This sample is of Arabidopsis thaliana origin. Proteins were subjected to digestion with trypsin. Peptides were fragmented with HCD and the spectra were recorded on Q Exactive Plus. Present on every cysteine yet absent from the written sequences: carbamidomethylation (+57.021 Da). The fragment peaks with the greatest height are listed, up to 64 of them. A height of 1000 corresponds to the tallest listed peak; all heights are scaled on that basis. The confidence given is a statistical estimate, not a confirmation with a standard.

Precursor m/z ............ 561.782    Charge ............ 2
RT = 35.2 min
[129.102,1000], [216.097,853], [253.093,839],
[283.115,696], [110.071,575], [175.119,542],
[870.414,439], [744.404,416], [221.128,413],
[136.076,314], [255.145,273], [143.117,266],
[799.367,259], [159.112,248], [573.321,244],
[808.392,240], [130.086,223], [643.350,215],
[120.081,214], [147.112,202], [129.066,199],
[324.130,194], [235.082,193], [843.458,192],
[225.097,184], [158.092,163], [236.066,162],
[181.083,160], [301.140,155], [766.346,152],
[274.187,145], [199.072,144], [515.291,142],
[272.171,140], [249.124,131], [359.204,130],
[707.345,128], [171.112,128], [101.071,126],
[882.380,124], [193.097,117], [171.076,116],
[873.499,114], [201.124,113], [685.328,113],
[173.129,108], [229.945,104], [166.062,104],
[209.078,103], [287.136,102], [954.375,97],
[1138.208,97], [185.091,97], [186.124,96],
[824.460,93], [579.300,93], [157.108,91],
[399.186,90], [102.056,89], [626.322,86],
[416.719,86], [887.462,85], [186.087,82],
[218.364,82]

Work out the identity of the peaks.
  175.119 y1 +R
  579.300 y5
  707.345 y6 +Q
  808.392 y7 +T
  216.097 b2 +TN
  157.108 y1-H2O
  158.092 y1-NH3
  515.291 y5-CH4SO
  643.350 y6-CH4SO
  199.072 b2-NH3
  399.186 b4-NH3
  101.071 imm. Q

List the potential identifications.
TNVTQSM(+15.99)IGR 0.99
Looks chimeric with: DHANYYSPR, 2+, precursor 561.75. Ions: b2 253.093, y2 272.171, b3 324.130, y3 359.204, y5 685.328, y6 799.367, y7 870.414